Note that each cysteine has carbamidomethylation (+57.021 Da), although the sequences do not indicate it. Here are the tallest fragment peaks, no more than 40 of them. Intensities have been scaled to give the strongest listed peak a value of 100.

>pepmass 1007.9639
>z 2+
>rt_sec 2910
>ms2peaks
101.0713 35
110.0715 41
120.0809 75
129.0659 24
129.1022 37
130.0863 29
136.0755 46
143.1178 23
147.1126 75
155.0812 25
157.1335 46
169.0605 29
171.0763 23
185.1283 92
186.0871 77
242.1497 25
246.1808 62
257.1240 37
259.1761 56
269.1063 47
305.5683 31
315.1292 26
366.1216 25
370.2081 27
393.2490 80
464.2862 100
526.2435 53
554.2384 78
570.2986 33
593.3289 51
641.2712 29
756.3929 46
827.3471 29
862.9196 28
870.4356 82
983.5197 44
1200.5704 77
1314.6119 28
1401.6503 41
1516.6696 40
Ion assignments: immonium Q 101.0713 | immonium F 120.0809 | AG internal 129.0659 | y1-H2O 129.1022 | y1-NH3 130.0863 | immonium Y 136.0755 | y1 147.1126 | a2 157.1335 | b2 185.1283 | GQ internal 186.0871 | b3 242.1497 | y2 246.1808 | AGQ internal 257.1240 | GQE internal 315.1292 | b4 370.2081 | y3 393.2490 | y4 464.2862 | y5 593.3289 | y6 756.3929 | y7 870.4356 | y8 983.5197 | y10 1200.5704 | y11 1314.6119 | y12 1401.6503 | y13 1516.6696
Best candidate: LAGQEDSNGCINYEAFVK
Confidence in the match: confident
Close rivals: none
Elemental formula: C86H131N23O31S | Theoretical neutral mass: 2013.9102 Da | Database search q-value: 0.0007 | Taxon: Mus musculus

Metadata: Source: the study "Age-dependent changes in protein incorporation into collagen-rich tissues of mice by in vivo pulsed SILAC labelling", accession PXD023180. Taxon: Mus musculus. Sample conditions: treatment: pulsed SILAC heavy lysine diet. The peptides result from digestion with trypsin. How were the ions fragmented? By HCD.